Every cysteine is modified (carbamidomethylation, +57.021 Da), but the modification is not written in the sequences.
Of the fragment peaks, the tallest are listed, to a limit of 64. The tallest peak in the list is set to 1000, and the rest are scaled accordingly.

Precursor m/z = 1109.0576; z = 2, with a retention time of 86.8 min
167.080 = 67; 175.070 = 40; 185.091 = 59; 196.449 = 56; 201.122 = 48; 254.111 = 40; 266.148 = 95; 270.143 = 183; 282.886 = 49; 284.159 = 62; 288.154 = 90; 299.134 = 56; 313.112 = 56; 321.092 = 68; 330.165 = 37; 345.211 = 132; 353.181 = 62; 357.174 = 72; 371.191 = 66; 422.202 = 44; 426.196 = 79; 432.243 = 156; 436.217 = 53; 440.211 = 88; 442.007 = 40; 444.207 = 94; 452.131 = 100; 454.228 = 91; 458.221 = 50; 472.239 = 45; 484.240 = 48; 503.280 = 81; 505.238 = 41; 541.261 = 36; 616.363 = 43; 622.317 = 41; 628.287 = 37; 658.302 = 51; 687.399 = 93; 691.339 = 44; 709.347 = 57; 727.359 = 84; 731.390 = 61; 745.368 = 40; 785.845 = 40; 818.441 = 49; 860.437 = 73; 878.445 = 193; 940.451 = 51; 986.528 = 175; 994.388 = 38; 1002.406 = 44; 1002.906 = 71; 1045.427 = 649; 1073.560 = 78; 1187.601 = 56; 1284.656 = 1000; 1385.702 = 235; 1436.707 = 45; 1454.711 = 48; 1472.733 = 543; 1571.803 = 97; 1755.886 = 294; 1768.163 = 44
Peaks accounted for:
ion	m/z
y3 +PTK	345.211
y4 +S	432.243
y5 +A	503.280
y6 +L	616.363
y7 +A	687.399
y8 +M	818.441
y10 +PA	986.528
y11 +S	1073.560
y12 +N	1187.601
y13 +P	1284.656
y14 +T	1385.702
y15 +S	1472.733
y16 +V	1571.803
y18 +PS	1755.886
y18^2+	878.445
b2 +SS	175.070
b3 +L	288.154
b8	745.368
y15-H2O	1454.711
b3-H2O	270.143
b4-H2O	357.174
b5-H2O	444.207
b6-H2O	541.261
b7-H2O	628.287
b8-H2O	727.359
int(SP-H2O)	167.080
int(SP)	185.091
int(SL)	201.122
int(PSV-H2O)	266.148
int(PSV)	284.159
int(PNS)	299.134
int(SPSV)	371.191
int(PSVST)	472.239
Interpretation: SSLSSPSVSTPNSPAMALASPTK - 0.99
Modified residues: none; Formula: C93H157N25O35S; Calculated mass: 2216.0995 Da; Cleavages seen: 16 of 22; From protein: Niban apoptosis regulator 1a (niban1a, A0A671URX7); Protein's organism: Sparus aurata

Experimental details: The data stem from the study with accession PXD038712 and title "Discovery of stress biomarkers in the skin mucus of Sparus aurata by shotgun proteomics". This sample is of Sparus aurata origin. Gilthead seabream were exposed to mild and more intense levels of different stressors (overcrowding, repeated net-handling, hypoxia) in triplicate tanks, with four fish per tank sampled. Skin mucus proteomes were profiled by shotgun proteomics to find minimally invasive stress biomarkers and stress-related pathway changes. Experimental condition: material: skin mucus; treatment: hypoxia. The proteins were cleaved with trypsin. Instrument | Q Exactive.